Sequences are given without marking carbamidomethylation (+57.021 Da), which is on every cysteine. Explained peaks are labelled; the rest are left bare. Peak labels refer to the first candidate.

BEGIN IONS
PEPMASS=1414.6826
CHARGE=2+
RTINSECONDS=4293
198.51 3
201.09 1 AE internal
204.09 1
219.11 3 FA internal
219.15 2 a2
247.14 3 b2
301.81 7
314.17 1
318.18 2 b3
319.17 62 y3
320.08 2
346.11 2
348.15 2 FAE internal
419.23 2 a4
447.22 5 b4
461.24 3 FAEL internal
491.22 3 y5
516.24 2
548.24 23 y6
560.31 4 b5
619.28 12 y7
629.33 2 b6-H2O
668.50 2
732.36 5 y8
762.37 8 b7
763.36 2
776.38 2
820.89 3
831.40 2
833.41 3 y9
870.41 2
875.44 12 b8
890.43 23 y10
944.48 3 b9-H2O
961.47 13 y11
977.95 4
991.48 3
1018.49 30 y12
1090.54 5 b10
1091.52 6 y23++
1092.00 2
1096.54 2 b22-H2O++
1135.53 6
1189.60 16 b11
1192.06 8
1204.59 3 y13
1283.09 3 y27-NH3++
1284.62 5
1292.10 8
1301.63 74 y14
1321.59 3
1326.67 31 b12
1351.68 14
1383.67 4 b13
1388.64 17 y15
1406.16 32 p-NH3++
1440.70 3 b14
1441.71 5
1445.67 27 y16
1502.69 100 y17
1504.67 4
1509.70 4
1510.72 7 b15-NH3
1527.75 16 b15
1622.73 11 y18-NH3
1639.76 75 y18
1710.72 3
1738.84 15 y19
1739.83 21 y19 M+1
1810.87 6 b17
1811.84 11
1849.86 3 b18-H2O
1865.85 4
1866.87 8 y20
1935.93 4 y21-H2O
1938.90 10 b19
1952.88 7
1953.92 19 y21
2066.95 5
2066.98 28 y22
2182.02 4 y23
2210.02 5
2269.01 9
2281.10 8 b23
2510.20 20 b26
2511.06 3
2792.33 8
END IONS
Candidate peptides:
#1 VFAELSDLSQVHGGSPWGAGTLAGGDGSR | very high, 99%
PTMs: none; Formula: C122H186N36O42; Monoisotopic mass: 2827.3525 Da; Mass error: -0.7 ppm; Explained intensity: 84%; Backbone bonds with an ion: 24 of 28; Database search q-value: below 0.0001; From protein: Flavodoxin-like domain-containing protein (SMACR_00501, A0A8S8ZX84); Position in protein: 150-178; Organism: Sordaria macrospora; Neutral mass: 2827.351 Da; Order taken from the database: V1-F2, G25-D26, G27-R29

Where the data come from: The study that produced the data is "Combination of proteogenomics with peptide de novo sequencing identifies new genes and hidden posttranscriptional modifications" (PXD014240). Sample: Sordaria macrospora. The peptides result from digestion with trypsin.